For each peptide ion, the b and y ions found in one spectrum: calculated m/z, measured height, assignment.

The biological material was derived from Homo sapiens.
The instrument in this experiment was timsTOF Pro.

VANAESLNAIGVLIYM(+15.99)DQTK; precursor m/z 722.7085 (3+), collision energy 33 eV
mz:1296.687 int:35 (y11)
mz:1252.690 int:30 (b13)
mz:1139.605 int:38 (b12)
mz:1040.537 int:35 (b11)
mz:1027.513 int:47 (y8)
mz:983.516 int:22 (b10)
mz:914.429 int:100 (y7)
mz:905.966 int:70 (y16^2)
mz:870.432 int:50 (b9)
mz:801.345 int:50 (y6)
mz:799.394 int:41 (b8)
mz:685.352 int:61 (b7)
mz:648.847 int:25 (y11^2)
mz:638.281 int:81 (y5)
mz:592.305 int:48 (y10^2)
mz:572.267 int:12 (b6)
mz:563.794 int:6 (y9^2)
mz:514.260 int:45 (y8^2)
mz:401.176 int:50 (y6^2)
mz:285.156 int:55 (b3)

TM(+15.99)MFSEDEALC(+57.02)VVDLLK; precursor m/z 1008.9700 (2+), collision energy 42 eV
mz:1490.741 int:38 (y13)
mz:1159.639 int:51 (y10)
mz:1058.380 int:50 (b9)
mz:1030.597 int:48 (y9)
mz:959.559 int:62 (y8)
mz:858.301 int:50 (b7)
mz:846.475 int:83 (y7)
mz:743.274 int:96 (b6)
mz:686.445 int:58 (y6)
mz:614.231 int:100 (b5)
mz:587.376 int:58 (y5)
mz:527.199 int:56 (b4)
mz:488.308 int:62 (y4)
mz:380.131 int:79 (b3)
mz:373.281 int:70 (y3)
mz:260.197 int:64 (y2)

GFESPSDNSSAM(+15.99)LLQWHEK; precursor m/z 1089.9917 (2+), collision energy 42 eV
mz:1226.463 int:41 (b12)
mz:727.352 int:29 (y5)
mz:720.284 int:52 (b7)
mz:599.294 int:6 (y4)
mz:421.172 int:59 (b4)
mz:413.214 int:48 (y3)
mz:334.140 int:70 (b3)
mz:276.155 int:100 (y2)

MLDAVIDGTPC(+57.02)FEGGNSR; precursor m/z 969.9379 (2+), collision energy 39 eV
mz:1508.680 int:28 (y14)
mz:1409.611 int:54 (y13)
mz:1296.527 int:23 (y12)
mz:1023.431 int:63 (y9)
mz:916.444 int:72 (b9)
mz:643.348 int:28 (b6)
mz:530.264 int:100 (b5)
mz:490.237 int:46 (y5)
mz:431.196 int:73 (b4)

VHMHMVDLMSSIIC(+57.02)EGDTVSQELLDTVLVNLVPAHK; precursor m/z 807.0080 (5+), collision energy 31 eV
mz:1089.678 int:38 (y10)
mz:1028.952 int:70 (b18^2)
mz:990.609 int:56 (y9)
mz:938.531 int:63 (y17^2)
mz:892.404 int:99 (b15^2)
mz:877.525 int:51 (y8)
mz:747.867 int:27 (b13^2)
mz:709.922 int:74 (y13^2)
mz:691.325 int:70 (b12^2)
mz:664.414 int:32 (y6)
mz:482.231 int:100 (b8^2)
mz:452.262 int:77 (y4)

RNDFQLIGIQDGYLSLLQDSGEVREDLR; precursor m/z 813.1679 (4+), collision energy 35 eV
mz:1416.708 int:11 (y12)
mz:1359.209 int:25 (y24^2)
mz:1300.664 int:13 (b11)
mz:1238.638 int:36 (y22^2)
mz:1182.095 int:35 (y21^2)
mz:1097.043 int:24 (y19^2)
mz:1060.538 int:38 (y9)
mz:1057.579 int:24 (b9)
mz:1033.013 int:63 (y18^2)
mz:975.500 int:55 (y17^2)
mz:944.495 int:60 (b8)
mz:887.473 int:30 (b7)
mz:865.458 int:31 (y15^2)
mz:808.916 int:100 (y14^2)
mz:787.442 int:27 (y6)
mz:774.389 int:66 (b6)
mz:765.400 int:43 (y13^2)
mz:760.878 int:25 (b13^2)
mz:708.857 int:75 (y12^2)
mz:679.347 int:39 (b12^2)
mz:661.305 int:51 (b5)
mz:652.315 int:33 (y11^2)
mz:533.247 int:45 (b4)
mz:529.293 int:74 (b9^2)
mz:472.751 int:63 (b8^2)
mz:444.240 int:68 (b7^2)
mz:387.698 int:70 (b6^2)
mz:386.178 int:41 (b3)
mz:288.203 int:93 (y2)

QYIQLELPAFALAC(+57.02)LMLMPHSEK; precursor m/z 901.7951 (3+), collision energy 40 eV
mz:1245.579 int:67 (y10)
mz:841.424 int:87 (y7)
mz:775.398 int:21 (b6)
mz:728.340 int:57 (y6)
mz:597.299 int:100 (y5)
mz:405.213 int:22 (b3)

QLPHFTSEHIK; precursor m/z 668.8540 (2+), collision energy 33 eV
mz:1095.558 int:55 (y9)
mz:1077.511 int:56 (b9)
mz:940.452 int:62 (b8)
mz:861.446 int:100 (y7)
mz:714.378 int:47 (y6)
mz:623.330 int:61 (b5)
mz:526.298 int:42 (y4)

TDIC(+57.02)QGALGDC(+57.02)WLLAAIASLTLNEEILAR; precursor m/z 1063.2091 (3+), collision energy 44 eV
mz:1697.980 int:34 (y16)
mz:1513.858 int:16 (y14)
mz:1442.821 int:28 (y13)
mz:1329.737 int:51 (y12)
mz:1258.700 int:57 (y11)
mz:1221.657 int:24 (y22^2)
mz:1191.477 int:96 (b11)
mz:1171.668 int:69 (y10)
mz:1165.115 int:25 (y21^2)
mz:1058.584 int:22 (y9)
mz:1031.446 int:18 (b10)
mz:957.536 int:67 (y8)
mz:916.419 int:55 (b9)
mz:859.398 int:51 (b8)
mz:844.452 int:73 (y7)
mz:757.433 int:52 (y14^2)
mz:746.314 int:100 (b7)
mz:730.409 int:46 (y6)
mz:721.914 int:67 (y13^2)
mz:675.277 int:41 (b6)
mz:665.372 int:49 (y12^2)
mz:629.854 int:25 (y11^2)
mz:618.255 int:29 (b5)
mz:601.367 int:34 (y5)
mz:490.197 int:37 (b4)
mz:472.324 int:64 (y4)
mz:359.240 int:62 (y3)
mz:330.166 int:35 (b3)
mz:246.156 int:72 (y2)

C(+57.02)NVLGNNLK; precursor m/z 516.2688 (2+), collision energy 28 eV
mz:871.500 int:52 (y8)
mz:772.341 int:68 (b7)
mz:658.388 int:73 (y6)
mz:545.304 int:52 (y5)
mz:488.283 int:23 (y4)
mz:374.240 int:48 (y3)
mz:374.149 int:87 (b3)
mz:275.081 int:67 (b2)
mz:260.197 int:100 (y2)